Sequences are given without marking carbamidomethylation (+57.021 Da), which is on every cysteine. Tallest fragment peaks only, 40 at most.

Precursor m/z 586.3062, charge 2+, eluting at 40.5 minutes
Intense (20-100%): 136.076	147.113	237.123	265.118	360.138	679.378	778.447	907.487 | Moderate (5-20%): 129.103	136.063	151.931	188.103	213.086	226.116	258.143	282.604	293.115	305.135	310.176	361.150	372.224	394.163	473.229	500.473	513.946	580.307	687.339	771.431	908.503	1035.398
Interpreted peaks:
y1: 147.113
y2: 310.176
y5: 580.307
y6: 679.378
y7: 778.447
y8: 907.487
b2: 265.118
b3: 394.163
y1-18: 129.103
a2: 237.123
internal YE: 293.115
immonium Y: 136.076
Candidates:
1) TYEVVGNVYK | fairly confident, 90%
Modified residues: none
Calculated monoisotopic mass: 1170.5921 Da
Precursor mass error: +4.9 ppm
Matched intensity: 55%
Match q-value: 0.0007
Protein: Beta-hexosaminidase (AO090005000639, Q2URY6)
Measured neutral mass: 1170.598 Da
Residues whose order the peaks leave open: T1-Y2, G6-V8

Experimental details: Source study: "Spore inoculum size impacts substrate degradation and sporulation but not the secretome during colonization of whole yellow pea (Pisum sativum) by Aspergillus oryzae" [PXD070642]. Species in the dataset: Lathyrus oleraceus and Aspergillus oryzae RIB40. Conditions of this sample: material: aqueous extract of colonized pea; time: 7 days; medium: whole yellow pea (solid-state fermentation). Proteolysis: trypsin. Source instrument: Orbitrap Exploris 480.